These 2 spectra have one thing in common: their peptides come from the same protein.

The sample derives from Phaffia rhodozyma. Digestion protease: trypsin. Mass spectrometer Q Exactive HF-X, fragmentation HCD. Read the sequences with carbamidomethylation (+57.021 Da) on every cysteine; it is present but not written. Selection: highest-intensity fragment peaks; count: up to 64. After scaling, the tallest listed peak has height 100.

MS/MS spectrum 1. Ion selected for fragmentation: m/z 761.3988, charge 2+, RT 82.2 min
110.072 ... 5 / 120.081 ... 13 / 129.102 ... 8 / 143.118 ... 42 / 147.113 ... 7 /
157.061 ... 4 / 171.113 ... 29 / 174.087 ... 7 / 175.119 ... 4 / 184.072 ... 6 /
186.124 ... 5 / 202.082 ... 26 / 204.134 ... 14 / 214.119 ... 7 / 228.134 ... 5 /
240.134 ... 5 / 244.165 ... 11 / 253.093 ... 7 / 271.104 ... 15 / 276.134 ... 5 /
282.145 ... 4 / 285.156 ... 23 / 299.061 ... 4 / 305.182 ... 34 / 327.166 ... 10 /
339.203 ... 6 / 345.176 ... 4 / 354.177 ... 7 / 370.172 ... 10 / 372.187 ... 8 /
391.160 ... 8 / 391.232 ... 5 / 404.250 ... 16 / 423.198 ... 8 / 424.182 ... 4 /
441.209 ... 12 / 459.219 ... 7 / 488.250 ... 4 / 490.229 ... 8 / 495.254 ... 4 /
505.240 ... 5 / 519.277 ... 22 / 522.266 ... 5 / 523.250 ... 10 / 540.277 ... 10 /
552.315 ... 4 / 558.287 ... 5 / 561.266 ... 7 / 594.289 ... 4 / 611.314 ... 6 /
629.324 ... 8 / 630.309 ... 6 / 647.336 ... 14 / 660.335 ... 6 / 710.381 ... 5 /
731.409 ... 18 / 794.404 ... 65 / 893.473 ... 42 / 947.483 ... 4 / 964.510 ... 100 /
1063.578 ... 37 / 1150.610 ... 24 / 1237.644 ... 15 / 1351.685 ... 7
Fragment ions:
147.113 y1
204.134 y2
305.182 y3
404.250 y4
519.277 y5
647.336 y6
794.404 y7
893.473 y8
964.510 y9
1063.578 y10
1150.610 y11
1237.644 y12
1351.685 y13
171.113 b2
285.156 b3
372.187 b4
459.219 b5
558.287 b6
629.324 b7
129.102 y1-H2O
186.124 y2-H2O
630.309 y6-NH3
947.483 y9-NH3
354.177 b4-H2O
441.209 b5-H2O
540.277 b6-H2O
611.314 b7-H2O
710.381 b8-H2O
143.118 a2
174.087 internal NS-CO
184.072 internal NS-H2O
202.082 internal NS
228.134 internal IN
276.134 internal FQ
345.176 internal SSVA
391.160 internal FQD
490.229 internal VFQD
120.081 imm F
Ranked matches:
  GINSSVAVFQDVTGK (confidence 99%)

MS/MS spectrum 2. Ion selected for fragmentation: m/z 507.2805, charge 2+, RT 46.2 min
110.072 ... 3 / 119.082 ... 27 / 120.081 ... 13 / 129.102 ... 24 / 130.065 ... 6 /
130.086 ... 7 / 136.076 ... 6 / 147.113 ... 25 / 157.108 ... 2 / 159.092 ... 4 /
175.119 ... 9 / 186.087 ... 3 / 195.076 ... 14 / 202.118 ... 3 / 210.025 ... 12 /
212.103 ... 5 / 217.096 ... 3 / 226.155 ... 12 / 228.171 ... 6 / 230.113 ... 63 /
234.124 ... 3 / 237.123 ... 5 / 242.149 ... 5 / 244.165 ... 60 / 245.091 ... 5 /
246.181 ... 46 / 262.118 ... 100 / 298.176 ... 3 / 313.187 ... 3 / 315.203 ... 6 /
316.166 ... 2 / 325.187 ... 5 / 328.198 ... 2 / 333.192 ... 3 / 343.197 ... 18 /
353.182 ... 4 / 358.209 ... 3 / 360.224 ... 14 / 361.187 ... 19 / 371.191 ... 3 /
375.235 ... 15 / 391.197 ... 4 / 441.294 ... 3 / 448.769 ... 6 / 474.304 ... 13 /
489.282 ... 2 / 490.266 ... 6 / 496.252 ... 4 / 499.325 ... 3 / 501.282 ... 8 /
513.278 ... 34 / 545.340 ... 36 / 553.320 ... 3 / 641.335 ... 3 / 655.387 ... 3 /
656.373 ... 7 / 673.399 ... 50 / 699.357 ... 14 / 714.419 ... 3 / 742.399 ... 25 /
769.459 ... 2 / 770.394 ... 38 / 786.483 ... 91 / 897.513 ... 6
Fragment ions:
147.113 y1
244.165 y2
315.203 y3
501.282 y4
513.278 b5
699.357 b6
770.394 b7
129.102 y1-H2O
130.086 y1-NH3
226.155 y2-H2O
298.176 y3-NH3
496.252 b5-NH3
742.399 a7
242.149 internal GAL
159.092 imm W
Ranked matches:
  RGALDWAPK (confidence 99%)

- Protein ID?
  Ketol-acid reductoisomerase, mitochondrial (A0A0F7SK34).

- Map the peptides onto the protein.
  GINSSVAVFQDVTGK (214-228), RGALDWAPK (324-332).

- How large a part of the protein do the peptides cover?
  The sequence coverage is 24 of 398 residues, equal to 6%.